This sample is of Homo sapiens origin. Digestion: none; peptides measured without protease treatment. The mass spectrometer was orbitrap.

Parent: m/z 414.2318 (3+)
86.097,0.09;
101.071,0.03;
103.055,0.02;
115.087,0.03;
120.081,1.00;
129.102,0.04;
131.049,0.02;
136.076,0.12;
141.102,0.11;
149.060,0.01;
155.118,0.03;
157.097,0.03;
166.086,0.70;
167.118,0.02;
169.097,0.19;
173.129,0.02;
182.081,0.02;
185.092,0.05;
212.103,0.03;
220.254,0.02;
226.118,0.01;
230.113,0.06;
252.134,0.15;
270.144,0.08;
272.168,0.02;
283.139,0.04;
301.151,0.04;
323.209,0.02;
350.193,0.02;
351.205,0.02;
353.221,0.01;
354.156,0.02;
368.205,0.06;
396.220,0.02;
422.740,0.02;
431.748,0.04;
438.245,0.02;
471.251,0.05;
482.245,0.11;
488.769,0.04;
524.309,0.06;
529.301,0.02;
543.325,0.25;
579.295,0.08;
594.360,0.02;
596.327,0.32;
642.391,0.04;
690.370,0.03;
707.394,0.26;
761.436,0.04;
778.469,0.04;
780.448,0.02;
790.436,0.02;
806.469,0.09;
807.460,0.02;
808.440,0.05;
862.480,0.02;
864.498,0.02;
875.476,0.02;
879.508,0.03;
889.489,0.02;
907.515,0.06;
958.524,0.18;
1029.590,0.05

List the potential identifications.
NPRNPKPATVF (prob. 0.99)

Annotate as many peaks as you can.
imm F 120.081
y1 166.086
b6 707.394
int PA 169.097
b9-H2O 958.524
int PAT-H2O 252.134
b4 482.245
int PA-CO 141.102
int PAT 270.144
b5 579.295
b3 368.205
y9 1029.590
b9(2+) 488.769
b2 212.103
b6-NH3 690.370
b10-H2O(2+) 529.301
int PKPATV 594.360
b3-H2O 350.193
b8 875.476
int PKP 323.209
b8(2+) 438.245